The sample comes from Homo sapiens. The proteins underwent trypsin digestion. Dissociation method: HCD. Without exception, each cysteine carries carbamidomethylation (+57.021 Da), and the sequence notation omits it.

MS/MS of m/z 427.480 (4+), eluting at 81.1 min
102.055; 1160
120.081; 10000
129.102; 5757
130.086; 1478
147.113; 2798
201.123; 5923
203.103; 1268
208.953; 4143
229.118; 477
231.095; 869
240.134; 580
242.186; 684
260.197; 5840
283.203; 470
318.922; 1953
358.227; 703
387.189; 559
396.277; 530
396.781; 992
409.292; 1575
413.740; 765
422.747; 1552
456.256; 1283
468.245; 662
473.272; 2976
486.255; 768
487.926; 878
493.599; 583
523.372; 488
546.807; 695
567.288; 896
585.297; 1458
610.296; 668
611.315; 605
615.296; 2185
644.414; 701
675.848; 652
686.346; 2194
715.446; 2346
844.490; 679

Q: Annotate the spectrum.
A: y1 +K at 147.113; y2 +L at 260.197; y5 +LRD at 644.414; y6 +A at 715.446; y6++ at 358.227; y7 +E at 844.490; y7++ at 422.747; y8++ +T at 473.272; y9++ +F at 546.807; y11++ +EE at 675.848; y12+++ +K at 493.599; b2 +DL at 229.118; b4 +KE at 486.255; b5 +E at 615.296; y1-H2O at 129.102; y1-NH3 at 130.086; y2-H2O at 242.186; y7-H2O++ at 413.740; b4-H2O at 468.245; a2 at 201.123; TE-CO internal at 203.103; TE internal at 231.095; KEE internal at 387.189; ALRD internal at 456.256; Imm-E at 102.055; Imm-F at 120.081

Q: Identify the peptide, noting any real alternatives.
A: DLKEEFTEALRDLK (99%)

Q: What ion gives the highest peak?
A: m/z 120.081 is due to Imm-F, that is, the immonium ion of phenylalanine.

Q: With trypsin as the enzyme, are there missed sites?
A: Count: 2. Location: after K3 and R11.

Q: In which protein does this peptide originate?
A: Tripeptidyl-peptidase 2 (TPP2, P29144), residues 1016 to 1029.

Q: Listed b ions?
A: b2, b4 and b5.